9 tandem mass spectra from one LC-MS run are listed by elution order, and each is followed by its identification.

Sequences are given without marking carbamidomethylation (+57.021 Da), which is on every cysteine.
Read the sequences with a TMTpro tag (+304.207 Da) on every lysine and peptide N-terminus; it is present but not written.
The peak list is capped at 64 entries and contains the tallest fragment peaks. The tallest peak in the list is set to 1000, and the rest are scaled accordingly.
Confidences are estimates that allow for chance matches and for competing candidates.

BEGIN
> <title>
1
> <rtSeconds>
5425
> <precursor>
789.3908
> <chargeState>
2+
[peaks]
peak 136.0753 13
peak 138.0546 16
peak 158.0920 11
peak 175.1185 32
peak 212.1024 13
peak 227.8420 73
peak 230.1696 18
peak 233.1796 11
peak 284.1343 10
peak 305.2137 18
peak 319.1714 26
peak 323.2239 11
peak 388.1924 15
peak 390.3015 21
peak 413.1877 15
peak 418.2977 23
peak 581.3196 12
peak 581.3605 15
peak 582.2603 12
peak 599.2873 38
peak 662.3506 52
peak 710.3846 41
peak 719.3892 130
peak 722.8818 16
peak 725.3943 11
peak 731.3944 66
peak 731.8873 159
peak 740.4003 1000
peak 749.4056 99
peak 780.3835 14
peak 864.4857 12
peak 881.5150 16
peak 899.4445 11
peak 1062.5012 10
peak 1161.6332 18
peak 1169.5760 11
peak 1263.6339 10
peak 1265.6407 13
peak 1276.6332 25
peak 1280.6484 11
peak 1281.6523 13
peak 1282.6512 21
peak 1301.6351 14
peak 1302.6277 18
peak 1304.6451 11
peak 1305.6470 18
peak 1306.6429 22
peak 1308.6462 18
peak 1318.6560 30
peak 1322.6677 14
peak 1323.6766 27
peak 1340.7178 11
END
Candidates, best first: {"LYSGRPNS[Phospho]GSR": "high, 99%"}
Species: Homo sapiens
Order not shown by the fragments: S3-R5, P6-S8, G9-S10
Peak assignments: 136.0753 = imm Y; 158.0920 = y1-17; 175.1185 = y1; 212.1024 = PN internal; 305.2137 = whole tag; 319.1714 = y3; 388.1924 = y4-98; 390.3015 = a1; 418.2977 = b1; 581.3196 = b8-98(2+); 581.3605 = b2; 599.2873 = y6-98; 740.4003 = p-98(2+); 780.3835 = p-18(2+); 864.4857 = b5-17; 881.5150 = b5; 899.4445 = y9-98; 1062.5012 = y10-98; 1161.6332 = b8-98

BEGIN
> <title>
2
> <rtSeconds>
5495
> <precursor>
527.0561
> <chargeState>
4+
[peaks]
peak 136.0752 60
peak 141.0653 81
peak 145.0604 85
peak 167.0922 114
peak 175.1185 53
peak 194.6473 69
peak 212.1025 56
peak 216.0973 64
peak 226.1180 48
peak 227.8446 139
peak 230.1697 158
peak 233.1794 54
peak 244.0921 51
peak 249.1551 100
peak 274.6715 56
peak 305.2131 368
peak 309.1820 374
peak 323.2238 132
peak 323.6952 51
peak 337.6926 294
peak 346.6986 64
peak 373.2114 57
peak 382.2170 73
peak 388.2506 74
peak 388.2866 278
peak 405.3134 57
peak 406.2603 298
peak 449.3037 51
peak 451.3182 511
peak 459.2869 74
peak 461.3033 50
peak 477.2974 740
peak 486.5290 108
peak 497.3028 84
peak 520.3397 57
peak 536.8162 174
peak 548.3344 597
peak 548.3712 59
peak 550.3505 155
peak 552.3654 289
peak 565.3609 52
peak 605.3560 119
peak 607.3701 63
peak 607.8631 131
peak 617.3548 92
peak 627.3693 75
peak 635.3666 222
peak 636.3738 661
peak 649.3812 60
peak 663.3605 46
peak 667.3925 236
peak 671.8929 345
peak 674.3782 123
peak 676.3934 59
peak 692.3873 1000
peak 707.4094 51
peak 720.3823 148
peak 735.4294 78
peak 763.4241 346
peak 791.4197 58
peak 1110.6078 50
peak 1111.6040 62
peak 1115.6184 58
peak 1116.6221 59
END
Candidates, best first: {"TAASGAAGDKDTK": "high, 99%"}
Species: Homo sapiens
Order not shown by the fragments: none
Peak assignments: 145.0604 = SG internal; 216.0973 = ASG internal; 244.0921 = AGD internal; 305.2131 = whole tag; 406.2603 = b1; 449.3037 = a2; 451.3182 = y1; 459.2869 = b2-18; 477.2974 = b2; 520.3397 = a3; 548.3344 = b3; 550.3505 = y4(2+); 552.3654 = y2; 605.3560 = GDK internal; 607.3701 = a4; 607.8631 = y5(2+); 617.3548 = b4-18; 627.3693 = y6-18(2+); 635.3666 = b4; 636.3738 = y6(2+); 649.3812 = y3-18; 663.3605 = DKD internal; 667.3925 = y3; 671.8929 = y7(2+); 674.3782 = b5-18; 676.3934 = AGDK internal; 692.3873 = b5; 707.4094 = y8(2+); 720.3823 = GDKD internal; 735.4294 = a6; 763.4241 = b6

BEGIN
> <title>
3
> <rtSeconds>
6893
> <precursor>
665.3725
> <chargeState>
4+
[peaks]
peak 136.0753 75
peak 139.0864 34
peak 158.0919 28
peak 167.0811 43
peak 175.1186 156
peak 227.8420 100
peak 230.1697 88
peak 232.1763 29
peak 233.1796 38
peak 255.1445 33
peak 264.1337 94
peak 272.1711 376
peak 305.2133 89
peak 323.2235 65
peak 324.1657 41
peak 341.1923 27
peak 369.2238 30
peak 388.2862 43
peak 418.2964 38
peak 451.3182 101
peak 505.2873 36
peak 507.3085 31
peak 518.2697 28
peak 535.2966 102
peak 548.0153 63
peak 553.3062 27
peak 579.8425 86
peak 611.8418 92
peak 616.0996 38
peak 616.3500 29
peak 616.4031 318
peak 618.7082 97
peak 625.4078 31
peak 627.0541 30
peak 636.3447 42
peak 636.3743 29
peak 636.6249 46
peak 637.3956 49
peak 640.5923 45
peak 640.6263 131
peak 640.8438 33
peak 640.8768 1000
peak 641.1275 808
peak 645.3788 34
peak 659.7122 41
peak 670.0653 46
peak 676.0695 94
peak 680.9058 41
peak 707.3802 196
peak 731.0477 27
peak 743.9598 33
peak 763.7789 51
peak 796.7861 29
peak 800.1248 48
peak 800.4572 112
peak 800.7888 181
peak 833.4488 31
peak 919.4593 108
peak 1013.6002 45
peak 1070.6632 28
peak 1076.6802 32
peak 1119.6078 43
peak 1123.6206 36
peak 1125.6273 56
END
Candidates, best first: {"LKTEKEPDATPPS[Phospho]PR": "fairly high, 90%", "LKTEKEPDAT[Phospho]PPSPR": "very low, 5%"}
Species: Homo sapiens
Order not shown by the fragments: K2-E6, P7-D8, A9-T10, P11-S13
Peak assignments (top candidate): 158.0919 = y1-17; 175.1186 = y1; 255.1445 = y2-17; 272.1711 = y2; 305.2133 = whole tag; 341.1923 = y3-98; 418.2964 = b1; 535.2966 = y5-98; 548.0153 = b6(3+); 618.7082 = b8(3+); 636.3447 = y6-98; 640.8768 = p-98(4+); 641.1275 = p-98(4+) 13C; 676.0695 = b10(3+); 707.3802 = y7-98; 919.4593 = y9-98; 1013.6002 = b10(2+)

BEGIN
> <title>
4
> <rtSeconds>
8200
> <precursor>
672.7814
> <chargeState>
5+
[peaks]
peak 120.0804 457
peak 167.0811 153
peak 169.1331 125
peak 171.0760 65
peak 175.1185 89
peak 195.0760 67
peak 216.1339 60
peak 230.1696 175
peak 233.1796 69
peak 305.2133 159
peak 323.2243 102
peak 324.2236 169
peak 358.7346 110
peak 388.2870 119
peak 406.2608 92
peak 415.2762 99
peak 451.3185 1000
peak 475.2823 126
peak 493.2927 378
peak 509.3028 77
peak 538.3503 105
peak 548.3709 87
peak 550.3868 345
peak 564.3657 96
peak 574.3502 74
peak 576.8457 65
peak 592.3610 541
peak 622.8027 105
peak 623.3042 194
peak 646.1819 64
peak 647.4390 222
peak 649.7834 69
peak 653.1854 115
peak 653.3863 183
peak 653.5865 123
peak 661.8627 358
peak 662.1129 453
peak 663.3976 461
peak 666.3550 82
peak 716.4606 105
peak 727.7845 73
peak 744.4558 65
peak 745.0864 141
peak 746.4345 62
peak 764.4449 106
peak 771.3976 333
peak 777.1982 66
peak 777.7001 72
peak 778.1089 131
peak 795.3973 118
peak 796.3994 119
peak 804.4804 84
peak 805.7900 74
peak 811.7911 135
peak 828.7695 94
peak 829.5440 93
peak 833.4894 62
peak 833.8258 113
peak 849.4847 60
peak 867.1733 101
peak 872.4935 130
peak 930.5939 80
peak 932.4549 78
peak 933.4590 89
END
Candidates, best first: {"TSVATSTEGKDKDVTLS[Phospho]PVK": "high, 99%"}
Species: Homo sapiens
Order not shown by the fragments: S6-D13
Peak assignments: 305.2133 = whole tag; 324.2236 = y3(2+); 358.7346 = y4-98(2+); 406.2608 = b1; 415.2762 = y5-98(2+); 451.3185 = y1; 475.2823 = b2-18; 493.2927 = b2; 550.3868 = y2; 564.3657 = a3; 574.3502 = b3-18; 592.3610 = b3; 647.4390 = y3; 653.1854 = p-98(5+); 653.3863 = p-98(5+) 13C; 653.5865 = p-98(5+) 13C2; 663.3976 = b4; 716.4606 = y4-98; 745.0864 = b13(3+); 746.4345 = b5-18; 764.4449 = b5; 778.1089 = b14(3+); 811.7911 = b15(3+); 829.5440 = y5-98; 849.4847 = b16(3+); 930.5939 = y6-98

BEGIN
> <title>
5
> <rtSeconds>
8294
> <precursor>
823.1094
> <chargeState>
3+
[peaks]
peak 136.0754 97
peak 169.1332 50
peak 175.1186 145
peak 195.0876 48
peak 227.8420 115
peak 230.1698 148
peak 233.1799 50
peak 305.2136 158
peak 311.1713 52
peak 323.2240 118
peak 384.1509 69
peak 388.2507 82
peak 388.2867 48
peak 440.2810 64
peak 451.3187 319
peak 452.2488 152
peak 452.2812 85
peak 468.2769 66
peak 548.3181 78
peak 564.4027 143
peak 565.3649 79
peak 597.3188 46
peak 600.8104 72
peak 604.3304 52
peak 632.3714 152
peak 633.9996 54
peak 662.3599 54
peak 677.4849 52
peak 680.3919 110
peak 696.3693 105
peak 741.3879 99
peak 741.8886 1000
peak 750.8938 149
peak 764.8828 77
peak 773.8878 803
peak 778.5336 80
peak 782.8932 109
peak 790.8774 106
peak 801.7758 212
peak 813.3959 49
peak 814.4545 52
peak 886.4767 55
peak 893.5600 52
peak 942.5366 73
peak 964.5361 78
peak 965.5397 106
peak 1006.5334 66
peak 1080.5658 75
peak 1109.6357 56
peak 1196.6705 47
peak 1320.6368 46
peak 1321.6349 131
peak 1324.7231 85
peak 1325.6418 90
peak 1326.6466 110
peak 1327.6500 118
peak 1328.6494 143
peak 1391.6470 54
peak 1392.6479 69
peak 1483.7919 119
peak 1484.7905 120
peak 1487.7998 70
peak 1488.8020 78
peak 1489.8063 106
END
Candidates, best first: {"M[Oxidation]PFPVNHGASSEDTLLK": "high, 99%"}
Species: Homo sapiens
Order not shown by the fragments: P2-F3, P4-N6, S11-E12
Peak assignments: 305.2136 = whole tag; 451.3187 = y1; 452.2488 = b1; 564.4027 = y2; 600.8104 = b8(2+); 632.3714 = b3-64; 677.4849 = y3; 696.3693 = b3; 778.5336 = y4; 801.7758 = p-64(3+); 886.4767 = y14(2+); 893.5600 = y5; 942.5366 = b6-64; 1006.5334 = b6; 1109.6357 = y7; 1196.6705 = y8; 1324.7231 = y10

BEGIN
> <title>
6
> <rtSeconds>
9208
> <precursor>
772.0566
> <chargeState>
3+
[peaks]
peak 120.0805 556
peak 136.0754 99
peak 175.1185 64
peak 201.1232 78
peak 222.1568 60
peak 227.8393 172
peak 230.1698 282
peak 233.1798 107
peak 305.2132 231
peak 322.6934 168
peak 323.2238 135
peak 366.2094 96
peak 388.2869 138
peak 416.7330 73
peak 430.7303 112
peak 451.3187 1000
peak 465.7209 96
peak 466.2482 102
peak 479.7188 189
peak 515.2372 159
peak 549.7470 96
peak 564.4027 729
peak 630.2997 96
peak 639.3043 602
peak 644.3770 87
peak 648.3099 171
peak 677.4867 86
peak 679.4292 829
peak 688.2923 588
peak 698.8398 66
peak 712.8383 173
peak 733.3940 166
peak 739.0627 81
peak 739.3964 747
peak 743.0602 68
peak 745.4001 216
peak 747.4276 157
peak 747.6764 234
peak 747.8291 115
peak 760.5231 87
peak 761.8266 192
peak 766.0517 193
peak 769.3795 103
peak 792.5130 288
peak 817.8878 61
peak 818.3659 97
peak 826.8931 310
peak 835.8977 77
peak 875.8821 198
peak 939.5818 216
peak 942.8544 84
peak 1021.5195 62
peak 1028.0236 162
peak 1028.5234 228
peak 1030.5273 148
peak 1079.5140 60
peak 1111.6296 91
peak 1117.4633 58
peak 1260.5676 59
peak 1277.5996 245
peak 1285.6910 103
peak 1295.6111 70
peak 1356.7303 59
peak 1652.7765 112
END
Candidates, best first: {"RNS[Phospho]SEASSGDFLDLK": "high, 99%"}
Species: Homo sapiens
Order not shown by the fragments: R1-E5, G9-D10
Peak assignments: 120.0805 = imm F; 305.2132 = whole tag; 322.6934 = b3-98(2+); 366.2094 = b4-98(2+); 430.7303 = b5-98(2+); 451.3187 = y1; 466.2482 = b6-98(2+); 479.7188 = b5(2+); 515.2372 = b6(2+); 549.7470 = b7-18(2+); 564.4027 = y2; 639.3043 = b10-98(2+); 644.3770 = b3-98; 679.4292 = y3; 688.2923 = b10(2+); 712.8383 = b11-98(2+); 739.3964 = p-98(3+); 761.8266 = b11(2+); 766.0517 = p-18(3+); 769.3795 = b12-98(2+); 792.5130 = y4; 818.3659 = b12(2+); 826.8931 = b13-98(2+); 875.8821 = b13(2+); 939.5818 = y5; 1111.6296 = y7; 1277.5996 = b10-98; 1285.6910 = y9; 1356.7303 = y10; 1652.7765 = b13-98

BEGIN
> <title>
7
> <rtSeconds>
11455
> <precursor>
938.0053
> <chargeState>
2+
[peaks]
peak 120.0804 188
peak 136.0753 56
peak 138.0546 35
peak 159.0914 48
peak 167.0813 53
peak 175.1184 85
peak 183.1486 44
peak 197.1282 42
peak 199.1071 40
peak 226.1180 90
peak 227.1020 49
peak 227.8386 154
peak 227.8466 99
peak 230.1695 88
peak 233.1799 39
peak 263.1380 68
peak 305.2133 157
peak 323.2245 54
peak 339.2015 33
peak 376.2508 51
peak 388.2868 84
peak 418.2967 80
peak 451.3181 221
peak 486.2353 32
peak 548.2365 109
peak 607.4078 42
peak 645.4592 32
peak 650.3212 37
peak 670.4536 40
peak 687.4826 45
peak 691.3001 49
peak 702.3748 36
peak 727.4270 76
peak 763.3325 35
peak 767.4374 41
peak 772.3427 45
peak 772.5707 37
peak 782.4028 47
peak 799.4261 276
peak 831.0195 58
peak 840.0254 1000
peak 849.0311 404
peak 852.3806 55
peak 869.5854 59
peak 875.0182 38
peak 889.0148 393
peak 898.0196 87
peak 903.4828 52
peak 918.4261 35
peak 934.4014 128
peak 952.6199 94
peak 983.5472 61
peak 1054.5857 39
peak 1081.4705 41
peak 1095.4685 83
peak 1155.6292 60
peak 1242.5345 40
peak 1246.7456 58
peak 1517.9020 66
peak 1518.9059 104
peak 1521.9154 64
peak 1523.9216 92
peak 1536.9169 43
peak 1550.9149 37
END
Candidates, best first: {"ILRLS[Phospho]T[Phospho]FEK": "high, 98%"}
Species: Homo sapiens
Order not shown by the fragments: L2-R3, L4-T6, F7-E8
Peak assignments: 120.0804 = imm F; 305.2133 = whole tag; 418.2967 = b1; 451.3181 = y1; 670.4536 = b3-17; 687.4826 = b3; 727.4270 = y3; 869.5854 = b5-98; 889.0148 = p-98(2+)
Likely interfering peptide: ANCSDNEFTQALTAAIPPESLTR (3+, m/z 937.47): 175.1184 = y1; 650.3212 = b3; 702.3748 = y6; 799.4261 = y7; 852.3806 = b5; 983.5472 = y9; 1054.5857 = y10; 1095.4685 = b7; 1155.6292 = y11; 1242.5345 = b8

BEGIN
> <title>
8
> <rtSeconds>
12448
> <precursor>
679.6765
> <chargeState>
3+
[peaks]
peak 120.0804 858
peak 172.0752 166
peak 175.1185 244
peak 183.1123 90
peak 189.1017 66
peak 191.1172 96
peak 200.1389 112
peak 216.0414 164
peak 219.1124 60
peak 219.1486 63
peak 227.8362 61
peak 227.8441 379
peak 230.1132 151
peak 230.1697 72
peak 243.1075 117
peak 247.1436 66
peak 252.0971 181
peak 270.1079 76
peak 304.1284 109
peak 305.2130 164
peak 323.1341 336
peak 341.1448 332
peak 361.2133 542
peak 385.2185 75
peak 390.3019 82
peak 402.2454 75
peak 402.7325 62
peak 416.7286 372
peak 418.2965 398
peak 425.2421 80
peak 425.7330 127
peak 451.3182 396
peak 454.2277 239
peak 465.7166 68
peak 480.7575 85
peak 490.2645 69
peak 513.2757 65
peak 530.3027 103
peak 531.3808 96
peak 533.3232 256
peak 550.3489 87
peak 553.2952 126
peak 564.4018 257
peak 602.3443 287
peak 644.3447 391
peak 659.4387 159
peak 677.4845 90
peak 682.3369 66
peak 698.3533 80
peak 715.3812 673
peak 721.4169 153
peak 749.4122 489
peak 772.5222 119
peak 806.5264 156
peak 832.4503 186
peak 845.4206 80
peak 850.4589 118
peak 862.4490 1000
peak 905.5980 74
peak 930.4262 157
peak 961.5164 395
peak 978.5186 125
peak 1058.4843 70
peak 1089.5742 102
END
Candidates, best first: {"LDS[Phospho]FTQVFANQNLR": "high, 99%"}
Species: Homo sapiens
Order not shown by the fragments: S3-T5, N12-L13
Peak assignments: 120.0804 = imm F; 175.1185 = y1; 191.1172 = FA-28 internal; 219.1124 = FA internal; 219.1486 = VF-28 internal; 230.1132 = TQ internal; 243.1075 = NQ internal; 247.1436 = VF internal; 305.2130 = whole tag; 385.2185 = y3-17; 390.3019 = a1; 402.2454 = y3; 418.2965 = b1; 513.2757 = y4-17; 530.3027 = y4; 533.3232 = b2; 602.3443 = b3-98; 644.3447 = y5; 698.3533 = y6-17; 715.3812 = y6; 749.4122 = b4-98; 845.4206 = y7-17; 850.4589 = b5-98; 862.4490 = y7; 930.4262 = b5-18; 961.5164 = y8; 978.5186 = b6-98; 1058.4843 = b6-18; 1089.5742 = y9

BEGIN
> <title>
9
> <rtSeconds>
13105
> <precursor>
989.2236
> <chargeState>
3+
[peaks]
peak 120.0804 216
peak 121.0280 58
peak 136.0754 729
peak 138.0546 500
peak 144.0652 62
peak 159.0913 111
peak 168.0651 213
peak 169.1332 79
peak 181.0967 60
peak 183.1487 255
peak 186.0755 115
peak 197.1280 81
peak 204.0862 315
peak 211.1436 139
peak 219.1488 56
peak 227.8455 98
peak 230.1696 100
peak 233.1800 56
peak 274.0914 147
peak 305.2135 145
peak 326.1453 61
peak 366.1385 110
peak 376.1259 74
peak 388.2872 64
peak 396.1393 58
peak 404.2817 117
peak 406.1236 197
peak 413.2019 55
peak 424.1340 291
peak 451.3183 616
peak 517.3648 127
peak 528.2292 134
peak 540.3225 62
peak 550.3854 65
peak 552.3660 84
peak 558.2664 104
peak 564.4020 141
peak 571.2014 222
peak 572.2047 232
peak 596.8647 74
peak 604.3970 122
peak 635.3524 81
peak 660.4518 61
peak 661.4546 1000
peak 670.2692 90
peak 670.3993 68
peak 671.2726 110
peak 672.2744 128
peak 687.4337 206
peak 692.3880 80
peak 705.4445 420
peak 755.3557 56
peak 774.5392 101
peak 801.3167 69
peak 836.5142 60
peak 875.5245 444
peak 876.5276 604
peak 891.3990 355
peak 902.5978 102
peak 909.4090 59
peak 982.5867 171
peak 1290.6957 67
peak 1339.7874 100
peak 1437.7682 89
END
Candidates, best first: {"VISTPPT[Phospho]PIFPISDDVGAIPIK": "high, 98%"}
Species: Homo sapiens
Order not shown by the fragments: P5-I9, P11-V16, G17-A18
Peak assignments: 120.0804 = imm F; 305.2135 = whole tag; 376.1259 = PPT[Phospho] internal; 404.2817 = b1; 413.2019 = PISD internal; 451.3183 = y1; 517.3648 = b2; 528.2292 = PISDD internal; 564.4020 = y2; 604.3970 = b3; 661.4546 = y3; 687.4337 = b4-18; 705.4445 = b4; 774.5392 = y4; 902.5978 = y6; 982.5867 = b7-98; 1290.6957 = b9; 1339.7874 = b10-98; 1437.7682 = b10

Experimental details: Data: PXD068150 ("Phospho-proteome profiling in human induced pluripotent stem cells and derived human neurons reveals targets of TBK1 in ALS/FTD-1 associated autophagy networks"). Species sampled: Homo sapiens. Conditions of this sample: method: TMTpro 18-plex, Orbitrap HCD MS2. The protease here was trypsin. Precursors were fragmented using HCD.